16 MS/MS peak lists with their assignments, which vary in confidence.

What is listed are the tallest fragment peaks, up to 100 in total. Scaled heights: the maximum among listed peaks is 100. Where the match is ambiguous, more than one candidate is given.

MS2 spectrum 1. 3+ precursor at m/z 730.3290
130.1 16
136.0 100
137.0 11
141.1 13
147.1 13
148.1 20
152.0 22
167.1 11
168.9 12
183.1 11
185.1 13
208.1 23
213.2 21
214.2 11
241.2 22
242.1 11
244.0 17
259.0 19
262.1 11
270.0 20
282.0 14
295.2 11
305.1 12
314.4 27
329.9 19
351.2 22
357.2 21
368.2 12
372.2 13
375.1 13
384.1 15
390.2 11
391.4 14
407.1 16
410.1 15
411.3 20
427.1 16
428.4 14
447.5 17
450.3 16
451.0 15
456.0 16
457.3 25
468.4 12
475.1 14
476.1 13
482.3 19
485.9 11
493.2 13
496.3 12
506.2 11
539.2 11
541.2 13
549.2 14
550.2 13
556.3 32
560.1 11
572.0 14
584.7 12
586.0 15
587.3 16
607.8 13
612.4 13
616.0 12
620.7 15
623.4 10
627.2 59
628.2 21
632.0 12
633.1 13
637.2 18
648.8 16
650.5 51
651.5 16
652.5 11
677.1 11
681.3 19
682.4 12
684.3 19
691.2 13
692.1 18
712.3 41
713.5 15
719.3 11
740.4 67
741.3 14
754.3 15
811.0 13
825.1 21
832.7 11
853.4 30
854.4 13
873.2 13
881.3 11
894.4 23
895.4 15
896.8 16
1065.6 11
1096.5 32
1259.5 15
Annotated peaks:
136.0	imm. Y
148.1	y1
314.4	b6^2
357.2	b3
410.1	b4-H2O
556.3	b5
627.2	b6
628.2	b6 13C
740.4	b7
741.3	b7 13C
853.4	b8
854.4	b8 13C
1096.5	b10
1259.5	b11
Rank 1: RAEAQALLQDYVSTQS[+79.9663]AEE
Assignment confidence: 0.45
Other possibilities: RAEAQALLQDYVS[+79.9663]TQSAEE, 0.30; RAEAQALLQDYVST[+79.9663]QSAEE, 0.20
The site of the modification is ambiguous.

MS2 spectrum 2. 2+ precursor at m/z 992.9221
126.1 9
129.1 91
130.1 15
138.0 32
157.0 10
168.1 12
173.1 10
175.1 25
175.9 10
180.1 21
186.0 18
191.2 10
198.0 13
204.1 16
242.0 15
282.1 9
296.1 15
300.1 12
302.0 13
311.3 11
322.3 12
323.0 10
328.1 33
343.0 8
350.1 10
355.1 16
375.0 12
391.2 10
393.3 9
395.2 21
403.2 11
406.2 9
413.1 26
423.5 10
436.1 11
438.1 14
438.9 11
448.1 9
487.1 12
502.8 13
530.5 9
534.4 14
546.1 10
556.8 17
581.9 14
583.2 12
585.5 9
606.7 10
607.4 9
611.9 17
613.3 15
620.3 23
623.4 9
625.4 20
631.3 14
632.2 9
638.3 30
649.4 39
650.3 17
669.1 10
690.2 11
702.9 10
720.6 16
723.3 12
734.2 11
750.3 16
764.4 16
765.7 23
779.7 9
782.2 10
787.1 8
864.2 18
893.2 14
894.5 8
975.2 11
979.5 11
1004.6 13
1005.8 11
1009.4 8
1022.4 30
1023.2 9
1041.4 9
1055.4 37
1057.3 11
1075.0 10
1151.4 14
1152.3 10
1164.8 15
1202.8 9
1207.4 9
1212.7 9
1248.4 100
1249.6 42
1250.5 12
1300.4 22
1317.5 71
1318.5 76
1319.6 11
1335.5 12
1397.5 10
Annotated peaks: none made
Rank 1: unassigned

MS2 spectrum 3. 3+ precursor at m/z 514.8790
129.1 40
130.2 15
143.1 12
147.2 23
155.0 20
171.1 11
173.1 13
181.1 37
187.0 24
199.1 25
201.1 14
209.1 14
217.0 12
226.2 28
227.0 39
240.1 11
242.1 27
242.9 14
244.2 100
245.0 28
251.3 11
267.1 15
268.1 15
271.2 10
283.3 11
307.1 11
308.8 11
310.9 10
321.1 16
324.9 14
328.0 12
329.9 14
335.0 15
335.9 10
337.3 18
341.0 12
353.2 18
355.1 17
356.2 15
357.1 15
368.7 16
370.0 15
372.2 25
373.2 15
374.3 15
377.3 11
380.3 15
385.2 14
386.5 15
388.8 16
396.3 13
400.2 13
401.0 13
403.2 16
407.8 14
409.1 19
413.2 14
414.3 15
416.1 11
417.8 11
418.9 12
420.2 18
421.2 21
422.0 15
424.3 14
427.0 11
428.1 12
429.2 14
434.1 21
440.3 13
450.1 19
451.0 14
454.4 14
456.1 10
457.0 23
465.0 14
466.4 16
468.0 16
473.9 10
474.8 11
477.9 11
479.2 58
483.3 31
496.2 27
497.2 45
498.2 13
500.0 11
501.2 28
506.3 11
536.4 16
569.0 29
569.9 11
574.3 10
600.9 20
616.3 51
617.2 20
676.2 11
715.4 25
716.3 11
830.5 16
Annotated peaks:
129.1	y1-H2O
147.2	y1
217.0	a2
226.2	y2-H2O
227.0	b2-H2O
244.2	y2
372.2	y3
483.3	y4-H2O
506.3	y8^2
616.3	y5
617.2	y5 13C
715.4	y6
716.3	y6 13C
830.5	y7
Rank 1: EDEAST[+79.9663]DVDEKPK
Assignment confidence: 0.65
Other possibilities: EDEAS[+79.9663]TDVDEKPK, 0.35
The site of the modification is ambiguous.

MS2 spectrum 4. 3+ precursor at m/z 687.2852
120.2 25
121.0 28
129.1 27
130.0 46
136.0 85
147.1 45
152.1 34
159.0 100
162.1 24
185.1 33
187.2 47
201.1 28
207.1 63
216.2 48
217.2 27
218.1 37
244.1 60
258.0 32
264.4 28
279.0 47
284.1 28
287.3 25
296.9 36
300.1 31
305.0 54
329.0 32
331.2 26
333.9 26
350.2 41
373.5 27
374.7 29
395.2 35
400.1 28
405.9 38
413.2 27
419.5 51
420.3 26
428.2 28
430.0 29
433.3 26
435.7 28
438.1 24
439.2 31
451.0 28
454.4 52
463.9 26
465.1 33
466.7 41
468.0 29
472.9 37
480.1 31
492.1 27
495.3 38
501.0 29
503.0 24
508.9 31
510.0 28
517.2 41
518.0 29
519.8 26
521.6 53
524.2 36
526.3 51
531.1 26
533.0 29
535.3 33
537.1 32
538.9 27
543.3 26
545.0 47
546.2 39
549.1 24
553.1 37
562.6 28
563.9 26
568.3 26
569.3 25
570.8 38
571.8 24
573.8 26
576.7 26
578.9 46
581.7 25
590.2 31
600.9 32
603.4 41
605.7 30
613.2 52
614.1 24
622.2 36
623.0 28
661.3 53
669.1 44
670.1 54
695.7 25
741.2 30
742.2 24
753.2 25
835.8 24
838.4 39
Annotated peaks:
129.1	y1-H2O
136.0	imm. Y
147.1	y1
159.0	imm. W
207.1	a2
218.1	y2
613.2	y5
614.1	y5 13C
670.1	y6
695.7	b12^2
741.2	y7
838.4	y8
Rank 1: FSGWYDADLS[+79.9663]PAGHEEAK
Assignment confidence: 0.98
Chemical formula: C89H123N22O33P
Calculated mass: 2058.8361 Da
Explained intensity: 17%
Order not shown by the fragments: F1-S10, H14-E16

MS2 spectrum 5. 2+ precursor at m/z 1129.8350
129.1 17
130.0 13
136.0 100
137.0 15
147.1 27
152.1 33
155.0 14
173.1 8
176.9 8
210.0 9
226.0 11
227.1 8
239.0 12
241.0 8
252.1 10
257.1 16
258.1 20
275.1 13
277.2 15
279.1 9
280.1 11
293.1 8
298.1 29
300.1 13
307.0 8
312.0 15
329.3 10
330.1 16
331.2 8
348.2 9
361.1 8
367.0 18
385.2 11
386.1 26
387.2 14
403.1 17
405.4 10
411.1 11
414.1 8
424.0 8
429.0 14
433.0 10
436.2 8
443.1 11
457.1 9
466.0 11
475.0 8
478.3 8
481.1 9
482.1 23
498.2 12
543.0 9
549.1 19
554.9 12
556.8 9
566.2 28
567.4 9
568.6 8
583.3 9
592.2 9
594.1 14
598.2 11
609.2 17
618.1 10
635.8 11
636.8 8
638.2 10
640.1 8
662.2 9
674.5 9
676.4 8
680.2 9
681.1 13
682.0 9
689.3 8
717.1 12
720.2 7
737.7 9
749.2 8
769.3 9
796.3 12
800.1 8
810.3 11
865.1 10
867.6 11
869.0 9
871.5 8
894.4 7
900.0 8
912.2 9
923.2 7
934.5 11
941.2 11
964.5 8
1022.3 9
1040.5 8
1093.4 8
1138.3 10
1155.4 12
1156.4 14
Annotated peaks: none made
Rank 1: none found

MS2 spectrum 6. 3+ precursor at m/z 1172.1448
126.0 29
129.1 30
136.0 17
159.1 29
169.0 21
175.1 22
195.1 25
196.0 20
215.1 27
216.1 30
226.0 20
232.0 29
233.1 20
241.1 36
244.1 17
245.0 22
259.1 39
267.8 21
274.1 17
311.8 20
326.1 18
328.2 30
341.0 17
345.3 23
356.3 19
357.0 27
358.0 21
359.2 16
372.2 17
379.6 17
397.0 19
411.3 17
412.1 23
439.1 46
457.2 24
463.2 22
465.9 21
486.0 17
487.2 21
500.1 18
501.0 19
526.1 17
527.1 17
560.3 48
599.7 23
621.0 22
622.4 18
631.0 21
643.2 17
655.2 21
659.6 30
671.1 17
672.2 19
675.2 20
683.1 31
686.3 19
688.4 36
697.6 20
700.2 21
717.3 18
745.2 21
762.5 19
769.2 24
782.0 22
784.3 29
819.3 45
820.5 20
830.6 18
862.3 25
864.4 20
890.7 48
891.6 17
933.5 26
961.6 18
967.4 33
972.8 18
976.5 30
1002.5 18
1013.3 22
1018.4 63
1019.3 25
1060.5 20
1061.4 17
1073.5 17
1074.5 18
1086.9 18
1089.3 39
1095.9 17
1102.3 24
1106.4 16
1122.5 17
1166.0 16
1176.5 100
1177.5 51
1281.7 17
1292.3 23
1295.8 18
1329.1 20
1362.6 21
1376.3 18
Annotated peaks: none made
Rank 1: unknown

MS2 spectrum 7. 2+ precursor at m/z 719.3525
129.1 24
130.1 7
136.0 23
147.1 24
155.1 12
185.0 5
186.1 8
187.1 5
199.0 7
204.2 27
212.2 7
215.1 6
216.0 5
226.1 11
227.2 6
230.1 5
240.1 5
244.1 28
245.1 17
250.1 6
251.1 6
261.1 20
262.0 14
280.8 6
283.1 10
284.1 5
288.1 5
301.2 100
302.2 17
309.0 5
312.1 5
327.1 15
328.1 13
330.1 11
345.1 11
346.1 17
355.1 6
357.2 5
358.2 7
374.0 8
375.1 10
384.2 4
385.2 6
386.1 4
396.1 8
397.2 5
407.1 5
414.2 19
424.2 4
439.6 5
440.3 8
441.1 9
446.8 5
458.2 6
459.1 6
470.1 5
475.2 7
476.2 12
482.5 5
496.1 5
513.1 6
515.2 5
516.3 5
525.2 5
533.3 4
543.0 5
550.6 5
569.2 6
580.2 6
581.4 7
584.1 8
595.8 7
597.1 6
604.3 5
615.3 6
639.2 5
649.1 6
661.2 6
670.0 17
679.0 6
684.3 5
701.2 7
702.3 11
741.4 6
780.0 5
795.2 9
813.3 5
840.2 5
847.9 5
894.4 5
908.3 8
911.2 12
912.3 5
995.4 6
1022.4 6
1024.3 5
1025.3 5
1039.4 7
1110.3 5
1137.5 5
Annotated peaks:
129.1	y1-H2O
147.1	y1
186.1	y2-H2O
204.2	y2
212.2	b2-H2O
230.1	b2
301.2	y3
414.2	y4
813.3	b8-H3PO4
840.2	b7
911.2	b8
912.3	b8 13C
1137.5	b10
Rank 1: KTS[+79.9663]EDQAAILPGK
Assignment confidence: 0.85
Other possibilities: KT[+79.9663]SEDQAAILPGK, 0.10
The site of the modification is ambiguous.
Chemical formula: C58H101N16O24P
Calculated mass: 1436.6912 Da
Explained intensity: 27%
Order not shown by the fragments: K1-T2, S3-A7

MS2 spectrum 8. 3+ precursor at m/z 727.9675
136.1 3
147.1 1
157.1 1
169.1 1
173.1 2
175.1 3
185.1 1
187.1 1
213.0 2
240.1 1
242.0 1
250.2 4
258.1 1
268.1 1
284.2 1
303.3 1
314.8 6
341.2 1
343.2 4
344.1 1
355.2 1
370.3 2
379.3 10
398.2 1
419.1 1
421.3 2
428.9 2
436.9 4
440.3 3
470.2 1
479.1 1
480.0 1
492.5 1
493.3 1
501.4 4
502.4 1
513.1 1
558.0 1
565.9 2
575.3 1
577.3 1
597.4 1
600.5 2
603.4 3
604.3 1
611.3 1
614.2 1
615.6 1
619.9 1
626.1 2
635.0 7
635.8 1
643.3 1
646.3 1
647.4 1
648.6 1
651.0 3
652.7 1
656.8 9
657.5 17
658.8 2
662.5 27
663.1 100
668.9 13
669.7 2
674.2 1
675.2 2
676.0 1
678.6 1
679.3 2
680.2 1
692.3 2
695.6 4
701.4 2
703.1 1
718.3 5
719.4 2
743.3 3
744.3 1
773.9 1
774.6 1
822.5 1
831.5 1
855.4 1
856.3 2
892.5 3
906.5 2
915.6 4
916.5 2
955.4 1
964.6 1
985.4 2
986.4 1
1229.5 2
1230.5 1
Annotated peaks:
136.1	imm. Y
175.1	y1
250.2	y4^2
314.8	y5^2
343.2	y3
379.3	y6^2
436.9	y7^2
440.3	b4
501.4	y8^2
600.5	y10-H3PO4^2
603.4	b5
604.3	b5 13C
656.8	y15^3
718.3	b6
719.4	b6 13C
Rank 1: RGLLYDS[+79.9663]S[+79.9663]EEDEERPAR
Assignment confidence: 0.98
Chemical formula: C83H134N26O39P2
Calculated mass: 2180.8777 Da
Explained intensity: 19%
Order not shown by the fragments: R1-G2, S7-E9, P15-A16

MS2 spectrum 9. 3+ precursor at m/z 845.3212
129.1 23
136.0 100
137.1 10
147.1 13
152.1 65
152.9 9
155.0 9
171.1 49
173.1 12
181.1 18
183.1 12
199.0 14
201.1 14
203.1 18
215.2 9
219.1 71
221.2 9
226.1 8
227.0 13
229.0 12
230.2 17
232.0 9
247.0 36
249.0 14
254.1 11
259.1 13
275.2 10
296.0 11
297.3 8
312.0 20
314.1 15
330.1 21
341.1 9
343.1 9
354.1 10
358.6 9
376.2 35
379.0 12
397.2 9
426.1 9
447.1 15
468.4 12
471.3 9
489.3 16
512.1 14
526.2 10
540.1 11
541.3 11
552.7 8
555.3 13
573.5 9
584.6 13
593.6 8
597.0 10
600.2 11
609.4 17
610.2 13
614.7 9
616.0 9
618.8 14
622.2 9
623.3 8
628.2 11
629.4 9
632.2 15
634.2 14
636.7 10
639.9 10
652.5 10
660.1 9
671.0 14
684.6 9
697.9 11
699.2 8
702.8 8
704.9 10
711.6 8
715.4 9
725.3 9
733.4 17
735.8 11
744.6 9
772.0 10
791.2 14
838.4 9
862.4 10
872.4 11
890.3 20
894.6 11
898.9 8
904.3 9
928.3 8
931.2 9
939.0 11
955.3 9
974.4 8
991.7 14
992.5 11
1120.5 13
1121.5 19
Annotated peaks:
129.1	y1-H2O
147.1	y1
219.1	a2
229.0	b2-H2O
247.0	b2
275.2	y2
376.2	b3 or y3
447.1	b4
489.3	y4
634.2	b10^2 or y10^2
733.4	y6
862.4	y7
904.3	y14^2
974.4	b16-H3PO4^2 or y8-NH3
1120.5	y9
Rank 1: DMEAIS[+79.9663]EDT[+79.9663]DFEEEDEITKK
Assignment confidence: 0.99
Chemical formula: C98H154N22O50P2S
Calculated mass: 2532.9380 Da
Explained intensity: 21%
Order not shown by the fragments: D1-M2, E3-A4, I5-S6, E7-F11, D15-E16, I17-T18

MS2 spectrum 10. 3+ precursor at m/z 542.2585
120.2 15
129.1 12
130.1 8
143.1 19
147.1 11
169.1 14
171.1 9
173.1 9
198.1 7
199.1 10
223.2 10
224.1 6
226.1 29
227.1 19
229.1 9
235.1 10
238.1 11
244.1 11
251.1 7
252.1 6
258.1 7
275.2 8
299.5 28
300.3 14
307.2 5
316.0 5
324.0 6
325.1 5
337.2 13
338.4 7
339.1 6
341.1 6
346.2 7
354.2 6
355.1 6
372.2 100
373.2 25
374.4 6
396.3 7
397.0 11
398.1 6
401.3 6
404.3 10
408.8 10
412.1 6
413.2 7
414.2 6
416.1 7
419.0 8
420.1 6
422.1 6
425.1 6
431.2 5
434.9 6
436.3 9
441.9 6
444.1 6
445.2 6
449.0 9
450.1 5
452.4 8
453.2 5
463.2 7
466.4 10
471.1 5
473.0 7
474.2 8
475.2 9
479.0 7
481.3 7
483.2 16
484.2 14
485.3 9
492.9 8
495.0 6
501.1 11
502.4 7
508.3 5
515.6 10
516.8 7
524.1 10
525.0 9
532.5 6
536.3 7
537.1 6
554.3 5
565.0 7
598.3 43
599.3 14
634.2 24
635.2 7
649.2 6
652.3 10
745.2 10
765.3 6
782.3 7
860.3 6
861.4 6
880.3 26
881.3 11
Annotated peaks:
147.1	y1
258.1	y2-NH3
275.2	y2
354.2	y3-H2O
355.1	y3-NH3
372.2	y3
373.2	y3 13C
397.0	b3
483.2	y4-H2O
501.1	y4
598.3	y5
599.3	y5 13C
649.2	y12-H3PO4^2
652.3	b6
745.2	y6
765.3	b7
860.3	y7
880.3	b8
881.3	b8 13C
Rank 1: KTS[+79.9663]PASLDFPEPQK
Assignment confidence: 0.65
Other possibilities: KTSPAS[+79.9663]LDFPEPQK, 0.20; KT[+79.9663]SPASLDFPEPQK, 0.10
The site of the modification is ambiguous.

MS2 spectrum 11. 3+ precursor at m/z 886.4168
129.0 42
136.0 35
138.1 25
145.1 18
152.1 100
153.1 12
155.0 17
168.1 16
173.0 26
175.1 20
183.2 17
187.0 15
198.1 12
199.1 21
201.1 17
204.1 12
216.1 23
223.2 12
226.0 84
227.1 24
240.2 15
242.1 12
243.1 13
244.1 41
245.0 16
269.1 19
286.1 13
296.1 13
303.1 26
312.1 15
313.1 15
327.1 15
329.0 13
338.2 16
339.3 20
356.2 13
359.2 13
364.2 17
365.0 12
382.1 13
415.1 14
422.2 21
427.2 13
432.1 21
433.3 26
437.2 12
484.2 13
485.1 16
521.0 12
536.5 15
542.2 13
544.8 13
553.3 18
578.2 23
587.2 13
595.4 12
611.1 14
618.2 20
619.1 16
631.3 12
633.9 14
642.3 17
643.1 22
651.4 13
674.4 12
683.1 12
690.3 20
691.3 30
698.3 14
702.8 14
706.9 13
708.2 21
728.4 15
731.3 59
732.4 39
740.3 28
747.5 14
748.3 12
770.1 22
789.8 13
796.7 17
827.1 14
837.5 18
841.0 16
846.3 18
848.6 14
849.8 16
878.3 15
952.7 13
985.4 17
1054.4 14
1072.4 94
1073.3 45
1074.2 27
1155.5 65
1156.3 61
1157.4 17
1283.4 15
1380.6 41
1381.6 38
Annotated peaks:
136.0	imm. Y
152.1	y2^2
155.0	b2-H2O
173.0	b2
175.1	y1
286.1	y2-NH3
303.1	y2
415.1	y3-NH3
432.1	y3
618.2	y5
691.3	y11^2
702.8	b13^2
731.3	y6
740.3	y12^2
747.5	y13-H3PO4^2
846.3	y7
1054.4	y9-H2O
1072.4	y9
1073.3	y9 13C
1155.5	y10-H3PO4
1380.6	y12-H3PO4
Rank 1: ATNESSYLSILPKT[+79.9663]PEDIGEEQR
Assignment confidence: 0.99
Chemical formula: C110H178N29O45P
Calculated mass: 2656.2269 Da
Explained intensity: 33%
Order not shown by the fragments: A1-T2, N3-L11, P15-E16, G19-E20

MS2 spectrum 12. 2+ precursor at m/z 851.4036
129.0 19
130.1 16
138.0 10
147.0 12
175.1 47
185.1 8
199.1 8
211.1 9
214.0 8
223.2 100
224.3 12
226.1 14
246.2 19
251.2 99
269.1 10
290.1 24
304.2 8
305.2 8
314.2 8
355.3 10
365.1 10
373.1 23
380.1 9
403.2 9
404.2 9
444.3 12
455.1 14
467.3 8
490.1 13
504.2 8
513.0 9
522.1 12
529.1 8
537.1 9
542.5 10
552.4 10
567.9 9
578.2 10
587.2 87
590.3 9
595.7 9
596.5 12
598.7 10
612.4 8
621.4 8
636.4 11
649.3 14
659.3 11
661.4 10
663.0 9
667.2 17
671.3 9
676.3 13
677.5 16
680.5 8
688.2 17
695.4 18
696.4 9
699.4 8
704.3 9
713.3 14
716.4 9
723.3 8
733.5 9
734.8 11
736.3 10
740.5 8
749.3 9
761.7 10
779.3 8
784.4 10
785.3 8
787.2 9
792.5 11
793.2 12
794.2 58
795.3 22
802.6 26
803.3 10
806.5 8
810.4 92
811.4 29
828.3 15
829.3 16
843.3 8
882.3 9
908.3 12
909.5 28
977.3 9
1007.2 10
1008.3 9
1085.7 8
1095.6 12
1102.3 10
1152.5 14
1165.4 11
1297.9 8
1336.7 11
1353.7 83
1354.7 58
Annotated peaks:
175.1	y1
223.2	a2
251.2	b2
290.1	y2 or b3-H2O
365.1	b4
403.2	y3
490.1	y4
504.2	y9^2
578.2	b7-H2O
587.2	y5
596.5	b7
677.5	b8-H2O or y15-H3PO4^2
695.4	b8
696.4	b8 13C
713.3	y7-H3PO4
736.3	y6-H2O
794.2	b9
795.3	b9 13C
802.6	prec-H3PO4^2
810.4	y8-H3PO4
908.3	y8
909.5	y9-H3PO4
1007.2	y9
1095.6	y11-H3PO4
1152.5	y12-H3PO4
1353.7	y15-H3PO4
1354.7	y15-H3PO4 13C
Rank 1: HLGGSGSVVPGS[+79.9663]PSLDR
Assignment confidence: 0.95
Chemical formula: C68H113N22O27P
Calculated mass: 1700.7883 Da
Explained intensity: 53%
Order not shown by the fragments: H1-L2, S5-S7, P10-S12, L15-D16

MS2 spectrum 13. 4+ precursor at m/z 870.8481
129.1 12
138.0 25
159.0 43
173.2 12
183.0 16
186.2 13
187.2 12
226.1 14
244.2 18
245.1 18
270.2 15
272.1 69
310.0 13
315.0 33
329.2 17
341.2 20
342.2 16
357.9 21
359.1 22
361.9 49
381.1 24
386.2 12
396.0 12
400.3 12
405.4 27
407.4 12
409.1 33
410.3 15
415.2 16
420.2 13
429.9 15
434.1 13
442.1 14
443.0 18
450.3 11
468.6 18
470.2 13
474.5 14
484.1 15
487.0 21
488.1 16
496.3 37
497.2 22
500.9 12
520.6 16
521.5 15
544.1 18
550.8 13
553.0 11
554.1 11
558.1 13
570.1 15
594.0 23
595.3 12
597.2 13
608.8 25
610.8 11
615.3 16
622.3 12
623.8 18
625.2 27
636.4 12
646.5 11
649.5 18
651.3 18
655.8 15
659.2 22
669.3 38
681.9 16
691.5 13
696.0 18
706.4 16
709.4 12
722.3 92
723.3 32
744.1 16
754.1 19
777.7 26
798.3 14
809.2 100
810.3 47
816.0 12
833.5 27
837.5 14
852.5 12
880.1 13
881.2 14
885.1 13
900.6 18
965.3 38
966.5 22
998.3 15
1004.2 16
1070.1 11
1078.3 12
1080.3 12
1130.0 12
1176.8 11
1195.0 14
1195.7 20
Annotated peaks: none made
Rank 1: no confident match

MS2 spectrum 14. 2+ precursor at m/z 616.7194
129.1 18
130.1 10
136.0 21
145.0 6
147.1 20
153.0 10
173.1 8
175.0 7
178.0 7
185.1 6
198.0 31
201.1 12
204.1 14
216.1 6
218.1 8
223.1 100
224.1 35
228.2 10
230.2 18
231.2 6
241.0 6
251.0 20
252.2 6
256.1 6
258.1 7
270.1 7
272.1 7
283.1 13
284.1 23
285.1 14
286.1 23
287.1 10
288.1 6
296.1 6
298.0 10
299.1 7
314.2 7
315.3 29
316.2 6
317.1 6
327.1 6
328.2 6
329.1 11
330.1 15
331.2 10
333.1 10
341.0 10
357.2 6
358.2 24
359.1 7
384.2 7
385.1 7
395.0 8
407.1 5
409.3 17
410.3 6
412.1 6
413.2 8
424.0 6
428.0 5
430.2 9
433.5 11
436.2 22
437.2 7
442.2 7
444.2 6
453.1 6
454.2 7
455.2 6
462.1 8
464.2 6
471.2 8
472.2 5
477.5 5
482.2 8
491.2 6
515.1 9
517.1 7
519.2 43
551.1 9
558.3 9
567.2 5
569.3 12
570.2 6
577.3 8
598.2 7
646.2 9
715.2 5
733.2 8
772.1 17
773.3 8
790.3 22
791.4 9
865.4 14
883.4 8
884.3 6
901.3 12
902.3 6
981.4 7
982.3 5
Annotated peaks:
129.1	y1-H2O
145.0	b2
147.1	y1
198.0	b3-H2O
204.1	y2
216.1	b3
315.3	y3-H2O
317.1	a4
327.1	b4-H2O
333.1	y3
384.2	b5-H2O
444.2	y4-H2O
462.1	y4
471.2	b6-H2O
558.3	b7-H3PO4
577.3	y5
646.2	y6-H3PO4
733.2	y7-H3PO4
790.3	y8-H3PO4
791.4	y8-H3PO4 13C
Rank 1: GSAEGSS[+79.9663]DEEGK
Assignment confidence: 0.45
Other possibilities: GSAEGS[+79.9663]SDEEGK, 0.40; GS[+79.9663]AEGSSDEEGK, 0.10
The site of the modification is ambiguous.

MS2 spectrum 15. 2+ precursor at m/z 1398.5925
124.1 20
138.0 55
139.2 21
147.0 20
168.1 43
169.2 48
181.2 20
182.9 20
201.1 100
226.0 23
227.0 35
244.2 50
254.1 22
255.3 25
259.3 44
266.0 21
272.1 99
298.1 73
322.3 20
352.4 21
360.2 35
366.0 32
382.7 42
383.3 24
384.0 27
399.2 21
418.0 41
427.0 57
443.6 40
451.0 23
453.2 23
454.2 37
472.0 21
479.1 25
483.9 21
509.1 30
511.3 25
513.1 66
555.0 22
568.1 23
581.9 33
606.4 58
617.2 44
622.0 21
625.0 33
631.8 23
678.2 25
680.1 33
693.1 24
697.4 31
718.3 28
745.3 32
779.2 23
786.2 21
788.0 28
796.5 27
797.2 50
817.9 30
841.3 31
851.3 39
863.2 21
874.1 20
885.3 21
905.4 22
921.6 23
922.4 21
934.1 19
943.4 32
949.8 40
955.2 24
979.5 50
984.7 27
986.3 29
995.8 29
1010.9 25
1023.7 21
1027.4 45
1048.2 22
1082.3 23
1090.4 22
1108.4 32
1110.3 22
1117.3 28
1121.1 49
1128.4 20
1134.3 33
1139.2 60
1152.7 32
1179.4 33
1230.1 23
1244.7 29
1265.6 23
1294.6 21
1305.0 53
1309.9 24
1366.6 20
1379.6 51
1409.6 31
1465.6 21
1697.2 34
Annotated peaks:
147.0	y1
201.1	b2
244.2	y2
254.1	b3-H2O
272.1	b3
454.2	b5-H2O
606.4	y6
851.3	y9
905.4	y10-NH3
979.5	y11
1108.4	y12
1179.4	y13
1379.6	y15
Rank 1: EAAEAEPAEPSS[+79.9663]PAAEAEGASASSTSSPK
Assignment confidence: 0.70
Other possibilities: EAAEAEPAEPS[+79.9663]SPAAEAEGASASSTSSPK, 0.30
The site of the modification is ambiguous.

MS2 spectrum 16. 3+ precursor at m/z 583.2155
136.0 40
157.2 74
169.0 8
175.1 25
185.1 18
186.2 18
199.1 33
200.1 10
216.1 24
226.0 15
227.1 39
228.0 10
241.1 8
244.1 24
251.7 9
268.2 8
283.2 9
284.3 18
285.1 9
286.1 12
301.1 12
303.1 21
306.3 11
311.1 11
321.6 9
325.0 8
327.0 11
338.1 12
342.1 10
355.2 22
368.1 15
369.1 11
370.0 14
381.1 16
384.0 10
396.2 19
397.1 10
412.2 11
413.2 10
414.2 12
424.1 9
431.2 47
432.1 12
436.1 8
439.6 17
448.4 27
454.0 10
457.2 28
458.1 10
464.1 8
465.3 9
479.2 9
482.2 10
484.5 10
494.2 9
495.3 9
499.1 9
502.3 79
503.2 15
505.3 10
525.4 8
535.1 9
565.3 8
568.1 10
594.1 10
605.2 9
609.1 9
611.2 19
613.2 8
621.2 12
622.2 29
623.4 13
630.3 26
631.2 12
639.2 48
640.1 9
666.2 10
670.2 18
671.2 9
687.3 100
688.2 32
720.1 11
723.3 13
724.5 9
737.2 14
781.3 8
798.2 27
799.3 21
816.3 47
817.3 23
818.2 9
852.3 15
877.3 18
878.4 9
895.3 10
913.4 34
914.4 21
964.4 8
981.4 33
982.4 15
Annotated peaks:
157.2	y1-H2O
175.1	y1
216.1	y3^2 or a2
226.0	b2-H2O
227.1	b2-NH3
244.1	b2
286.1	y2-NH3
301.1	b3
303.1	y2
431.2	y3
432.1	y3 13C
457.2	y8^2
482.2	b9-H3PO4^2
499.1	b5-H3PO4
502.3	y4
503.2	y4 13C
630.3	y5
631.2	y5 13C
687.3	y6
688.2	y6 13C
723.3	b13^2
737.2	b7-H3PO4
816.3	y7
913.4	y8
914.4	y8 13C
Rank 1: NEGS[+79.9663]ES[+79.9663]APEGQAQQR
Assignment confidence: 0.99
Chemical formula: C61H100N22O34P2
Calculated mass: 1746.6248 Da
Explained intensity: 42%
Order not shown by the fragments: N1-E2, S4-A7

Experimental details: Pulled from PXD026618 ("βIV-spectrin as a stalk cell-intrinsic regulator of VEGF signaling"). The specimen is from Mus musculus. Acquired on Orbitrap Fusion Lumos. Fragment tolerance: 0.5 m/z.